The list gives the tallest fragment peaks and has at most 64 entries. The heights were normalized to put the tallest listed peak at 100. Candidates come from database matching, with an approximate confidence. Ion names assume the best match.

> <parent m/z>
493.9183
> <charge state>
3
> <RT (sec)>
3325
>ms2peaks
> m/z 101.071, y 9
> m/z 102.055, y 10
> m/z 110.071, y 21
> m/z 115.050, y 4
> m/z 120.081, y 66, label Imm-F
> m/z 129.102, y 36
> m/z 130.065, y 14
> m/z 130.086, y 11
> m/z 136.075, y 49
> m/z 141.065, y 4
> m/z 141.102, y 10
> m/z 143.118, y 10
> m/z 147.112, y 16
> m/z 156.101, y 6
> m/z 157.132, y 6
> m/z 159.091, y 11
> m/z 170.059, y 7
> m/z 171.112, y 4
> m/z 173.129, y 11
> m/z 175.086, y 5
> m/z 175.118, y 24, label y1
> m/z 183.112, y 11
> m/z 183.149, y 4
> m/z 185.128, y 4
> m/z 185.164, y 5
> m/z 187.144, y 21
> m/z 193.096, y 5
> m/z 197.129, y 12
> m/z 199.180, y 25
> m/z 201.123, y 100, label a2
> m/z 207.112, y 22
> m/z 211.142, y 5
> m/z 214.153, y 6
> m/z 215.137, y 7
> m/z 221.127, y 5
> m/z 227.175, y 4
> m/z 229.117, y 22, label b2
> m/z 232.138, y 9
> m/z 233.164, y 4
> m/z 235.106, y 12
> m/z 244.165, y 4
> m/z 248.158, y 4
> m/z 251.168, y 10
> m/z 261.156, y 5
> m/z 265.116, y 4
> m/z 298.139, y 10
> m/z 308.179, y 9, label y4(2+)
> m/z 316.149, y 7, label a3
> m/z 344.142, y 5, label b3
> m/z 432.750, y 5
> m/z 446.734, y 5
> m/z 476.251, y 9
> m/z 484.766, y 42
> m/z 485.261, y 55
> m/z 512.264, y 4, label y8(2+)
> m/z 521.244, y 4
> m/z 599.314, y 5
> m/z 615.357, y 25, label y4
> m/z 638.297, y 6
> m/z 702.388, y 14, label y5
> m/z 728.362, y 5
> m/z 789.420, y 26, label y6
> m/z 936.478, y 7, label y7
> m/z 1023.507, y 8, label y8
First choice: DIDLSFSSPTK(+114.04)R
Estimated confidence: 0.99
Other candidates: none
Mods: a diglycine remnant of ubiquitin on K11; Molecular formula: C63H102N18O23; Mass error: -2.3 ppm; Share of listed intensity explained: 35%; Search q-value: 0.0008; Observed mass: 1478.733 Da; Residues the ladder does not order: D1-I2, P9-K11

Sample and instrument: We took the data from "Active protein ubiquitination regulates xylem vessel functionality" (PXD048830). The sample was taken from Arabidopsis thaliana. The digest was prepared with trypsin. MS instrument: Q Exactive Plus | fragmentation: HCD.